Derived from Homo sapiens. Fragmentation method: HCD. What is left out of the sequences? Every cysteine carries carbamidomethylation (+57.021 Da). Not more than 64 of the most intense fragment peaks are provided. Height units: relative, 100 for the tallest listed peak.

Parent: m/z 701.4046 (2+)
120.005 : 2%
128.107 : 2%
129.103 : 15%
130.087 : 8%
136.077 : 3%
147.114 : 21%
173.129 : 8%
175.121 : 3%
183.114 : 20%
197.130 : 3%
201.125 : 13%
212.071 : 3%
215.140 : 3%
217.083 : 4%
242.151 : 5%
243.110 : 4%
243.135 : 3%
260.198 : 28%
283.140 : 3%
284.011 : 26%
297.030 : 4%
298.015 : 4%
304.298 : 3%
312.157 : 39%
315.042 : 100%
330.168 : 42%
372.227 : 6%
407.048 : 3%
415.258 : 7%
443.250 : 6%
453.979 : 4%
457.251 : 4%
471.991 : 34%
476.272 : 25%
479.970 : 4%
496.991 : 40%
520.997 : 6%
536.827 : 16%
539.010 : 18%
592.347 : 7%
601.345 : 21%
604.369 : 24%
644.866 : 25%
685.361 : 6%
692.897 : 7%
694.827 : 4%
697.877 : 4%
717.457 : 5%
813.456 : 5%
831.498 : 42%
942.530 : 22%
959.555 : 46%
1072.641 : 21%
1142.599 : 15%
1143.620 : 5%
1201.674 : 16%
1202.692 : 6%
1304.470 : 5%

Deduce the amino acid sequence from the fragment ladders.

The precursor m/z of 701.4046 at charge 2+ translates to a neutral mass of 1400.795 Da.

Here is the y series, read from the C-terminus and starting from water plus a proton (19.018):
y1 147.114: +128.096 = K
y2 260.198: +113.084 = L/I
y4 476.272: +216.074 = a gap, perhaps D + T, or E + S
y5 604.369: +128.097 = K
y6 717.457: +113.088 = L/I
y7 831.498: +114.041 = N
y8 959.555: +128.057 = Q
y9 1072.641: +113.086 = L/I
y10 1201.674: +129.033 = E
Interval from the last y ion to the full peptide (MH+): 200.13 = a gap, perhaps L/I + S, or T + V

b series read N-terminus first; origin at a proton (1.007):
b2 201.125: +200.118 = a gap, perhaps L/I + S, or T + V
b3 330.168: +129.043 = E
b4 443.250: +113.082 = L/I
b6 685.361: +242.111 = a gap, perhaps E + L/I, or N + Q
b 1142.599: +457.238 = a gap of unknown composition
How far from the last b ion to MH+ minus water? 241.19 = a gap, perhaps K + L/I

The steps fix [200.118]ELQNLK[216.074]LK, where a mass stands for residues that they leave open. Leu and Ile weigh the same, so both are written L.

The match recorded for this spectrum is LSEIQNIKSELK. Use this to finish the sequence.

200.118 Da is LS, whose residues add up to 200.116.
216.074 Da is SE, whose residues add up to 216.075.
Total: 1400.787 Da calculated, 1400.795 Da from the precursor.

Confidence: high
Annotation: 129.103 = y1-H2O | 130.087 = y1-NH3 | 147.114 = y1 | 173.129 = a2 | 183.114 = b2-H2O | 201.125 = b2 | 215.140 = internal-EI-CO | 217.083 = internal-SE | 242.151 = internal-IQ | 243.110 = internal-QN | 243.135 = internal-EI | 260.198 = y2 | 312.157 = b3-H2O | 330.168 = b3 | 415.258 = a4 | 443.250 = b4 | 476.272 = y4 | 536.827 = y9++ | 592.347 = y10-H2O++ | 601.345 = y10++ | 604.369 = y5 | 644.866 = y11++ | 685.361 = b6 | 692.897 = prec-NH3++ | 717.457 = y6 | 831.498 = y7 | 942.530 = y8-NH3 | 959.555 = y8 | 1072.641 = y9 | 1142.599 = b10 | 1201.674 = y10